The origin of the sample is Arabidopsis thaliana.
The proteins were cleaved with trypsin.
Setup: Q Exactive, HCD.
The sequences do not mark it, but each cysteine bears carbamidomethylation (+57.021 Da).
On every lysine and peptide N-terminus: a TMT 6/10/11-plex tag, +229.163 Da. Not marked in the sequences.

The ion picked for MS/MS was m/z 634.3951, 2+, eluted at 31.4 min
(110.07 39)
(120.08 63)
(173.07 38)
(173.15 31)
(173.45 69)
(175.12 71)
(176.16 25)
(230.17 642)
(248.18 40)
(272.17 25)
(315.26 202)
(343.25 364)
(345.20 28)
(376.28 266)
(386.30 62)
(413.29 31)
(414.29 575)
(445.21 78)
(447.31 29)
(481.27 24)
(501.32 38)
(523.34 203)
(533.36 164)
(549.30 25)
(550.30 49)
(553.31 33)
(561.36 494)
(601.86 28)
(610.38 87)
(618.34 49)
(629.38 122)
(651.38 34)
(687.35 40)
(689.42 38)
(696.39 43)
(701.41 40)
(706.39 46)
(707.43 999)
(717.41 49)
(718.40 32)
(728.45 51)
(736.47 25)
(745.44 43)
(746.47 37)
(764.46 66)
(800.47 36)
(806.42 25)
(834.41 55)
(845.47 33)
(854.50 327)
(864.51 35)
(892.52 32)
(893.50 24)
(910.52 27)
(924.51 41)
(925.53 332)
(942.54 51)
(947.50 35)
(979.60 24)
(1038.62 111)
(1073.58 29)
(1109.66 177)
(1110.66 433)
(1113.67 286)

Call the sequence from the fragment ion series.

Precursor (2+) at m/z 634.3951: neutral mass 1266.776 Da.

y-ion ladder, read starting at the C-terminus, from H2O plus a proton (19.018):
y1 376.28: +357.26 = K(+229.16)
y2 523.34: +147.06 = F
y3 610.38: +87.04 = S
y4 707.43: +97.05 = P
y5 854.50: +147.07 = F
y6 925.53: +71.03 = A
MH+ exceeds the last y ion by 342.25, corresponding to L/I with the terminal +229.16

From a start of one proton (1.007), the b ions read from the N-terminal end:
b1 343.25: +342.24 = L/I with the terminal +229.16
b2 414.29: +71.04 = A
b3 561.36: +147.07 = F
b5 745.44: +184.08 = a gap that may be P + S (this step gives no order)
b6 892.52: +147.08 = F
MH+ minus water minus the last b ion: 357.25 = K(+229.16)

Calculated mass 1266.774 Da; matched peptide LAFPSFK. The ladders do not distinguish L from I.

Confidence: 99%
Explained peaks: 120.08 = immonium F; 230.17 = cleaved tag; 315.26 = a1; 343.25 = b1; 376.28 = y1; 386.30 = a2; 414.29 = b2; 523.34 = y2; 533.36 = a3; 561.36 = b3; 610.38 = y3; 689.42 = y4-H2O; 707.43 = y4; 745.44 = b5; 854.50 = y5; 864.51 = a6; 892.52 = b6; 925.53 = y6